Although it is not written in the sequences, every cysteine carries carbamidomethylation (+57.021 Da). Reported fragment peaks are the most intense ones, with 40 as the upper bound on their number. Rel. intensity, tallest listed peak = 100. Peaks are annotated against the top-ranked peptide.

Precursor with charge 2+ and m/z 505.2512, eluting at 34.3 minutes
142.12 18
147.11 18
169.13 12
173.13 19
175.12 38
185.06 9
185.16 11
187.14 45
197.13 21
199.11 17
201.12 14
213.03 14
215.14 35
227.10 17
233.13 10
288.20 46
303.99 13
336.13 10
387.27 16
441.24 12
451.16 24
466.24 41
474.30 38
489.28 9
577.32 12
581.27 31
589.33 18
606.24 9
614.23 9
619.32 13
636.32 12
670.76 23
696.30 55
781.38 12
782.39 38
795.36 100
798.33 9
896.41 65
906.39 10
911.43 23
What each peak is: 175.12 y1 +R, 466.24 y4 +YGA, 581.27 y5 +D, 696.30 y6 +D, 795.36 y7 +V, 896.41 y8 +T, 215.14 b2 +IT, 197.13 b2-H2O, 187.14 a2, 173.13 TV-CO internal, 201.12 TV internal
Possible identities:
- ITVDDYGAR | 0.99
PTMs: none; Error: +0.2 ppm; Share of listed intensity explained: 49%; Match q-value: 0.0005; Source protein: Pikachurin (EGFLAM, A3KN33); Observed mass: 1008.488 Da

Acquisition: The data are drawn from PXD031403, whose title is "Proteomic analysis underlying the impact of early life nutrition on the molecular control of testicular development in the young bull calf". Taxon: Bos taurus. Conditions of this sample: material: testes parenchyma. Proteins were proteolysed with trypsin. Instrument and fragmentation method: Q Exactive, HCD.